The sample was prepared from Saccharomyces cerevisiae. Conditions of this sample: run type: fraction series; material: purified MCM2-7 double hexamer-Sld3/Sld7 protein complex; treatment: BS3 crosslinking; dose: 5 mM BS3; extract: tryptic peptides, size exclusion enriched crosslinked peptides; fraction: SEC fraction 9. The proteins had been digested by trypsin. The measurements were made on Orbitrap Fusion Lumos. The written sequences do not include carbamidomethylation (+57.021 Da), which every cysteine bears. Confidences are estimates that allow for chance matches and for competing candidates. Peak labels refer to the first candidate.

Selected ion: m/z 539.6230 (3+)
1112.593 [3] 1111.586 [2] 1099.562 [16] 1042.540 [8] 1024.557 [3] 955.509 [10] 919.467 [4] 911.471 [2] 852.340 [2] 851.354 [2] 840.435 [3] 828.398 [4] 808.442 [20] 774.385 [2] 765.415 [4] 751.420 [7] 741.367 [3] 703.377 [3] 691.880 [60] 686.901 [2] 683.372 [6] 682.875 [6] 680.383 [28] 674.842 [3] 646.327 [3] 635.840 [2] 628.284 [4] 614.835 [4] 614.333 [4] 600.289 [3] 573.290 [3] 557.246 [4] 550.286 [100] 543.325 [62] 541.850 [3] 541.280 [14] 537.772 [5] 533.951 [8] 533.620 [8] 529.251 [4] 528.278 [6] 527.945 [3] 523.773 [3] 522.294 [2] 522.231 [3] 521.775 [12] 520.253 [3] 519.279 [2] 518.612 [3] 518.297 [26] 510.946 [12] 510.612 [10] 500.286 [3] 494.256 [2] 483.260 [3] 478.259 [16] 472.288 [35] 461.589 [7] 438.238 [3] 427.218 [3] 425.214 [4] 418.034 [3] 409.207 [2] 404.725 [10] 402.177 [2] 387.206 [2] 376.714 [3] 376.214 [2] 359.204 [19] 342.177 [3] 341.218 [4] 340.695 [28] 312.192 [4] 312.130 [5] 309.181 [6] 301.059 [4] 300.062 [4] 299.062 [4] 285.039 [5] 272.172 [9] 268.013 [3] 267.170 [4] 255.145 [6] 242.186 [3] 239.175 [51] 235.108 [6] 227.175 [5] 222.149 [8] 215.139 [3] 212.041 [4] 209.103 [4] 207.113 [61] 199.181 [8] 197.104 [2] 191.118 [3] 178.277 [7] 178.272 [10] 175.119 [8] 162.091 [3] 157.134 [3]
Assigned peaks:
175.12 y1 +R
272.17 y2 +P
359.20 y3 +S
472.29 y4 +L
543.33 y5 +A
680.38 y6 +H
340.70 y6++
751.42 y7 +A
376.21 y7++
808.44 y8 +G
404.73 y8++
955.51 y9 +F
478.26 y9++
1042.54 y10 +S
521.78 y10++
1099.56 y11 +G
550.29 y11++
614.33 y12++ +K
518.30 b4
537.77 b10++
573.29 b11++ +A
255.15 y2-NH3
342.18 y3-NH3
541.28 y11-H2O++
500.29 b4-H2O
425.21 b8-NH3++
919.47 b9-H2O
215.14 a2
533.62 p-H2O+++
533.95 p-NH3+++
207.11 int SF-CO
209.10 int AH
235.11 int SF
614.84 y12++ M+1
Sequence: [Acetyl]-LSFKGSFGAHALSPR
Match probability: 0.50
Runners-up: LSFK[Acetyl]GSFGAHALSPR [0.35]
Too few site-determining ions to place the modification firmly.
Protein: DNA replication licensing factor MCM3 (MCM3, P24279); Protein positions: 155-169; Taxon: Saccharomyces cerevisiae; Precursor neutral mass: 1615.847 Da